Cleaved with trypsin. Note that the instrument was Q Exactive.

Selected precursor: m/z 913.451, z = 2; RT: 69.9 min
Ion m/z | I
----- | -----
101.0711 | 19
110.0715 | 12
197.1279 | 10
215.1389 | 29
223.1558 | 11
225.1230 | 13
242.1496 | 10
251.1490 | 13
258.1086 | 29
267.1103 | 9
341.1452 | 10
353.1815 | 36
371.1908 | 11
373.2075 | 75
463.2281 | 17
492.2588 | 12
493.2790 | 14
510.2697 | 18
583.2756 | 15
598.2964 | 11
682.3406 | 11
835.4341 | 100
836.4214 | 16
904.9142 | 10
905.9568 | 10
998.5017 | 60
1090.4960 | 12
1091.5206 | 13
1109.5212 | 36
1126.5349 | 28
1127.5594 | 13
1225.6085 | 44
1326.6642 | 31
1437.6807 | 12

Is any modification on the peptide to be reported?
Nope.

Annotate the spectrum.
mz,ion
373.2075,y3
510.2697,y4
835.4341,y7
998.5017,y8
1126.5349,y9
1225.6085,y10
1326.6642,y11
371.1908,b3
492.2588,y4-H2O
1109.5212,y9-NH3
1437.6807,y12-H2O
225.1230,b2-H2O
353.1815,b3-H2O
583.2756,b5-H2O
682.3406,b6-H2O
215.1389,a2
197.1279,PV internal
242.1496,LQ internal
258.1086,QE internal
267.1103,EH internal
463.2281,PVEH internal
101.0711,Imm-Q
110.0715,Imm-H

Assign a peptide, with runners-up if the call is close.
ELQETVQYPVEHPEK
Certainty: very high, 99%
Competing matches: none

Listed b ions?
b3.

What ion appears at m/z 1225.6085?
m/z 1225.6085 is identified as y10, representing the last 10 residues (VQYPVEHPEK), charge 1+.